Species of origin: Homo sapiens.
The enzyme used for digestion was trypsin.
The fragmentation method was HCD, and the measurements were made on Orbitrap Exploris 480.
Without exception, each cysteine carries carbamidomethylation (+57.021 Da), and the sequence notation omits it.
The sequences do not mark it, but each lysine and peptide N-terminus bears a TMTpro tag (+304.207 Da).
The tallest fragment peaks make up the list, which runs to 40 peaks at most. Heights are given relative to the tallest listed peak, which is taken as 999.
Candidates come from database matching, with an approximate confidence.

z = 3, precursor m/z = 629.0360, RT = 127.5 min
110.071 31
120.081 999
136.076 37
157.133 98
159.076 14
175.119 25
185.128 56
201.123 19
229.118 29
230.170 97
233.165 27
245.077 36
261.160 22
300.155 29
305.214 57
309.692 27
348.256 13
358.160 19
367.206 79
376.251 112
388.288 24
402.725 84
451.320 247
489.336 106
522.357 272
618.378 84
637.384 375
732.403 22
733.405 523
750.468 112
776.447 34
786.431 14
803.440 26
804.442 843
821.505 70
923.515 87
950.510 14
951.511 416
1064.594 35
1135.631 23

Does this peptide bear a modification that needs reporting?
No modification to report.

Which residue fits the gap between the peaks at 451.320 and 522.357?
Observed difference: 71.037. Matching residue: alanine (A). Residue mass: 71.037.

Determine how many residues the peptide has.
Residues: 12.

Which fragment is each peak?
451.320 y1 +K | 522.357 y2 +A | 637.384 y3 +D | 750.468 y4 +I | 821.505 y5 +A | 376.251 b1 +A | 489.336 b2 +L | 618.378 b3 +E | 733.405 b4 +D | 804.442 b5 +A | 951.511 b6 +F | 1064.594 b7 +L | 1135.631 b8 +A | 786.431 b5-H2O | 348.256 a1 | 776.447 a5 | 923.515 a6 | 157.133 int(LA-CO) | 185.128 int(LA) | 201.123 int(ID-CO) | 229.118 int(ID) | 233.165 int(FL-CO) | 245.077 int(ED) | 261.160 int(FL) | 300.155 int(AID) | 358.160 int(LED) | 120.081 imm F | 305.214 tag ion

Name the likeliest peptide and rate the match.
ALEDAFLAIDAK
P(correct): 0.99